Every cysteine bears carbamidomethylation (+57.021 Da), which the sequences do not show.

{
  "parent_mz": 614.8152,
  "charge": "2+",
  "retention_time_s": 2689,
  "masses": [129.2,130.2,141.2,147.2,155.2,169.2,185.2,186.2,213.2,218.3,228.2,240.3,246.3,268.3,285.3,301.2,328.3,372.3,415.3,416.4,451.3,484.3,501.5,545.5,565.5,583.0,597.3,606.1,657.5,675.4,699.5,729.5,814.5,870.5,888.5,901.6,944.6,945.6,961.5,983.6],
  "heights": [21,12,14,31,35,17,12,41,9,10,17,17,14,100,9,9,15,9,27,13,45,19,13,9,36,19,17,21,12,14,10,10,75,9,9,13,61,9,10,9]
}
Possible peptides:
1) [+26.0157]-AGLM[+15.9949]PADEAIAK, probability 80%
2) other, probability 20%
Observed mass: 1227.616 Da
Annotation: y1 at 147.2, y2 at 218.3, y8 at 814.5, y9 at 961.5, b2 at 155.2, b3 at 268.3, b4 at 415.3, y1-18 at 129.2, y7-18 at 699.5, a3 at 240.3, a5 at 484.3, precursor-18^2 at 606.1

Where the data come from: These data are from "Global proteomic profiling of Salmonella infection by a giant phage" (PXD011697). Experimental condition: organism: Salmonella enterica serovar Typhimurium; material: cells; medium: M9CA medium with glucose. For digestion, trypsin was used. Data were collected on Orbitrap Fusion Lumos. Expect fragment mass errors of up to 0.5 m/z.